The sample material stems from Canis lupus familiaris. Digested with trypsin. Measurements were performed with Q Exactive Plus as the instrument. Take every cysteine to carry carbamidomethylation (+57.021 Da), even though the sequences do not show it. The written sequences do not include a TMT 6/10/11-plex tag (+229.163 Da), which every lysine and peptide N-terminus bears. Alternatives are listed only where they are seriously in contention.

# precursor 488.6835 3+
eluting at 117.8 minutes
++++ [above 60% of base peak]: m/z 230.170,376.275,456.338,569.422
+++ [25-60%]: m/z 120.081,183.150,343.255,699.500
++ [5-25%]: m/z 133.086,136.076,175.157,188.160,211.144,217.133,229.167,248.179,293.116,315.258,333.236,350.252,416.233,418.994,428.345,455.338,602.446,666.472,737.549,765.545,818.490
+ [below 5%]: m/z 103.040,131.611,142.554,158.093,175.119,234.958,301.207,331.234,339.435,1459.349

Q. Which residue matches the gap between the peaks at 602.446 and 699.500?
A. The residue mass of proline (P) is 97.053, which matches the gap of 97.054.

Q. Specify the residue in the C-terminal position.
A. That is lysine (K).

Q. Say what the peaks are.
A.
376.275 → y1 +K
602.446 → y3 +LL
699.500 → y4 +P
350.252 → y4²⁺
343.255 → b1 +L
456.338 → b2 +L
569.422 → b3 +L
666.472 → b4 +P
765.545 → b5 +V
315.258 → a1
428.345 → a2
737.549 → a5
183.150 → LP-CO internal
211.144 → LP internal
230.170 → whole tag

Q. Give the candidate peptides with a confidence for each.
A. LLLPVPLLK
Match probability: 99%
Competing matches: none

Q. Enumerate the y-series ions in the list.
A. y1, y3 and y4.

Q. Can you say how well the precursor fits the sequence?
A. From the calculated m/z, 488.6825, an error of +2.1 ppm follows.

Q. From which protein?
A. Leucine rich alpha-2-glycoprotein 1 (LRG1, A0A8I3NTN1), residues 118 to 126 (not unique: other genes encoding it, 1).

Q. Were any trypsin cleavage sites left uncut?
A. There are none.